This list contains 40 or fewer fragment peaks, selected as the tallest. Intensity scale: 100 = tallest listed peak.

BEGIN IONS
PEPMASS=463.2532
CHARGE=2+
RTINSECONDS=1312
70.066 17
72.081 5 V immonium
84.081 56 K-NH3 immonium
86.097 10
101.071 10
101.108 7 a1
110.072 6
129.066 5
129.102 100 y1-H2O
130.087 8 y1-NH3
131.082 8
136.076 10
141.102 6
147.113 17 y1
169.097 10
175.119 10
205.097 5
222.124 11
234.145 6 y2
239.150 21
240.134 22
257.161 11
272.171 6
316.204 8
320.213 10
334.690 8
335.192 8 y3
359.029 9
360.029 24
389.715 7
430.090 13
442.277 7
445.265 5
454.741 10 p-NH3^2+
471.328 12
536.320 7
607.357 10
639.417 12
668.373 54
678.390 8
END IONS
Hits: {"KDFTVTSK": "probable, 90%"}
Formula: C41H68N10O14
Error: +0.2 ppm
Share of listed intensity explained: 38%
Bonds covered: 3 of 7
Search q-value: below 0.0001
Source protein: Obtusifoliol 14alpha-Demethylase (CYP51C1, D8LQM6)
Precursor neutral mass: 924.492 Da
Stretches of unproven order: K1-V5

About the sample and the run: Sampled organism(s): Ectocarpus siliculosus. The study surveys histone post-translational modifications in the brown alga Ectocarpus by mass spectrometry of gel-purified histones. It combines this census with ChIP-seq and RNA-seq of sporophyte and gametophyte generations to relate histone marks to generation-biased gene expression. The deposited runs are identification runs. Recorded for this sample: strain: Ec32; material: histones from isolated nuclei; extract: acid-extracted histones, SDS-PAGE gel band, protease digest. For digestion, trypsin was used. Instrument: Q Exactive HF-X; fragmentation: HCD.